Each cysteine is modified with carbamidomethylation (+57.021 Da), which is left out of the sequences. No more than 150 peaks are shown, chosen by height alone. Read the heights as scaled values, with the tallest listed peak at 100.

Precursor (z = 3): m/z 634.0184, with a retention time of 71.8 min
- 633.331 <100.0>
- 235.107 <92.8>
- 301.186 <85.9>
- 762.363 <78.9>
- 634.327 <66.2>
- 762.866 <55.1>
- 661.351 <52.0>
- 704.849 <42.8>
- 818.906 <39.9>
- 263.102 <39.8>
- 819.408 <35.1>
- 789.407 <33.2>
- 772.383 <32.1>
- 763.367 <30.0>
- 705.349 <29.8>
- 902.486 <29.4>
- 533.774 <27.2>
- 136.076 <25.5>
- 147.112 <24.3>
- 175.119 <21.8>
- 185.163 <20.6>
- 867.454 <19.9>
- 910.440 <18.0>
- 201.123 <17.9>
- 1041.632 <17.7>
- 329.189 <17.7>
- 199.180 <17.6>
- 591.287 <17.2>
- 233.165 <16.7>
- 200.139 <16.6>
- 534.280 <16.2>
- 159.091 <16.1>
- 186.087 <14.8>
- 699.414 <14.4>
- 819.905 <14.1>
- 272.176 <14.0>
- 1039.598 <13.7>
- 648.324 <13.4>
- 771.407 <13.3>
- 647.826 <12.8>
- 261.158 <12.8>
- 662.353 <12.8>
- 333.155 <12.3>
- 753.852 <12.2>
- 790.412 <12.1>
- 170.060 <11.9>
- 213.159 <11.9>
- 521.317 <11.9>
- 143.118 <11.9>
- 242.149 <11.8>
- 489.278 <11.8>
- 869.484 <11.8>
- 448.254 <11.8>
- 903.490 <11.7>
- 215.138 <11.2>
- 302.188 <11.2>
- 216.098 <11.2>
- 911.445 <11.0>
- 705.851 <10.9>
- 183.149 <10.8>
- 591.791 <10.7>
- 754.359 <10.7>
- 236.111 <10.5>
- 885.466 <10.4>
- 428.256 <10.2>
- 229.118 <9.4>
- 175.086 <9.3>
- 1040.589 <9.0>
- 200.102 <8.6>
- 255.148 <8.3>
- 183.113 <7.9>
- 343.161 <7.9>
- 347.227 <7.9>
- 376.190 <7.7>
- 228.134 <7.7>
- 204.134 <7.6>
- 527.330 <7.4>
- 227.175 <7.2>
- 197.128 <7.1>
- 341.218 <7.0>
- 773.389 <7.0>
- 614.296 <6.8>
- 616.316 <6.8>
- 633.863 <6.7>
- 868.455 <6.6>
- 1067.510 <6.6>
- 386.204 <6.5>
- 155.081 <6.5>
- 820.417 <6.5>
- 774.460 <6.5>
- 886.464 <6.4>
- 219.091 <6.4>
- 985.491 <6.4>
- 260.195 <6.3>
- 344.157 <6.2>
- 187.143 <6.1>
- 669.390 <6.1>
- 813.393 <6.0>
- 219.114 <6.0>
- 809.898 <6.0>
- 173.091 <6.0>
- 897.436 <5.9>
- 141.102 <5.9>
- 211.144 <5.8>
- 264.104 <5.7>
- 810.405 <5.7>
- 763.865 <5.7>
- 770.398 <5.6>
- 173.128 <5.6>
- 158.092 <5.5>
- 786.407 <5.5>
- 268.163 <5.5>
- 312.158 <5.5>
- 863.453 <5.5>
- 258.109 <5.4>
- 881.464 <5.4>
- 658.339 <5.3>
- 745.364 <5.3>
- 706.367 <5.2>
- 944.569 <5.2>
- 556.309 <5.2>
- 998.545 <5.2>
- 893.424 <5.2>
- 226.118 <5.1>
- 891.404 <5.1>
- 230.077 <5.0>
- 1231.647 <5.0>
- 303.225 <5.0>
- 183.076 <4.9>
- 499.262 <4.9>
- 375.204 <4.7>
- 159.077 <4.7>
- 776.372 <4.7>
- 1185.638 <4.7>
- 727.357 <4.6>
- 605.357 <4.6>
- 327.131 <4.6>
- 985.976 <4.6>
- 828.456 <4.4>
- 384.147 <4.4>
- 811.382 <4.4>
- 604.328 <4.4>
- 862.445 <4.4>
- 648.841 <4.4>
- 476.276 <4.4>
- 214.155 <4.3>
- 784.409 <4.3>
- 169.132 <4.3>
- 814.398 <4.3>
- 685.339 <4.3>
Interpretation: VLQSQLDTLLQGQESIK
Probability correct: 99%
Mods: none | Monoisotopic mass: 1899.0313 Da | Mass error: +1.1 ppm | Cleavages seen: 14 of 16 | Organism: Homo sapiens | Observed mass: 1899.033 Da | Stretches of unproven order: V1-L2, S4-Q5
Fragment ions: 147.112 [y1], 185.163 [a2], 213.159 [b2], 260.195 [y2], 341.218 [b3], 344.157 [int. QSQ], 347.227 [y3], 386.204 [y7-H2O++], 476.276 [y4], 556.309 [b5], 604.328 [y5], 661.351 [y6], 662.353 [y6 M+1], 669.390 [b6], 771.407 [y7-H2O], 772.383 [y7-NH3], 773.389 [y7-NH3 M+1], 784.409 [b7], 789.407 [y7], 790.412 [y7 M+1], 867.454 [b8-H2O], 868.455 [b8-H2O M+1], 885.466 [b8], 886.464 [b8 M+1], 902.486 [y8], 903.490 [y8 M+1], 998.545 [b9], 1231.647 [y11]

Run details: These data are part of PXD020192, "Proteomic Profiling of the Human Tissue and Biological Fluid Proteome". The sample was prepared from Homo sapiens. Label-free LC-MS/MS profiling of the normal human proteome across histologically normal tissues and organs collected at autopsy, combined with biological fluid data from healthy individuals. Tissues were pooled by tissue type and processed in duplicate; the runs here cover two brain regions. Conditions of this sample: material: frontal cortex; clinical group: normal. Digest: trypsin. Acquisition: HCD on Q Exactive HF.